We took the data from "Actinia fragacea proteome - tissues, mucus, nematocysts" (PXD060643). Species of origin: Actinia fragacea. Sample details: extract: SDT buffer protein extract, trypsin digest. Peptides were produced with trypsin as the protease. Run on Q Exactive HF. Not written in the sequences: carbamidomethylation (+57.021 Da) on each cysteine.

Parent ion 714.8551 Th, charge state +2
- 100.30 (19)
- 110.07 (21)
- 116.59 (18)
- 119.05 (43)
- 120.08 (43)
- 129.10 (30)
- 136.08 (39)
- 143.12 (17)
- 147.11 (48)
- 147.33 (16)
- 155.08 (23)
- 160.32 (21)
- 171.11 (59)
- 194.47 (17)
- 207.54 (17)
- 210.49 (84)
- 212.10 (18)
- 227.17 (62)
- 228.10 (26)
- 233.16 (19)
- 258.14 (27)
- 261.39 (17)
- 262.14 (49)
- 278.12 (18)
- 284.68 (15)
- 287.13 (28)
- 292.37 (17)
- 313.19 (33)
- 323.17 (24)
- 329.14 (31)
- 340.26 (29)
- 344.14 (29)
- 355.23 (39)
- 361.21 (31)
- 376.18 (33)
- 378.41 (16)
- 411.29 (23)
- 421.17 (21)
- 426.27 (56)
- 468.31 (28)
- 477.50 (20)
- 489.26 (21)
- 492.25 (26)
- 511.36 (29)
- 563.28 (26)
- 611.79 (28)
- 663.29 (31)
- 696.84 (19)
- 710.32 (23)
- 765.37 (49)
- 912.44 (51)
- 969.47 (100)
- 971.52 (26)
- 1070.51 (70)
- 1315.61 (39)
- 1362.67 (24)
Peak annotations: [(120.08, "imm. F"), (129.10, "y1-H2O"), (143.12, "a2"), (147.11, "y1"), (171.11, "b2"), (258.14, "b3"), (262.14, "y2"), (361.21, "y3"), (492.25, "y4"), (563.28, "y5"), (765.37, "b8"), (912.44, "y8"), (969.47, "y9"), (1070.51, "y10"), (1315.61, "y13")]
Call: IGSTTGFTTAMVDK
P(correct): 99%
Competing matches: -
Calculated mass: 1427.6966 Da
Backbone bonds with an ion: 12 of 13
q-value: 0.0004
Protein match: Uncharacterized protein LOC116289900 (LOC116289900, A0A6P8HAR1)
Location: 187-200
Residues the ladder does not order: F7-T8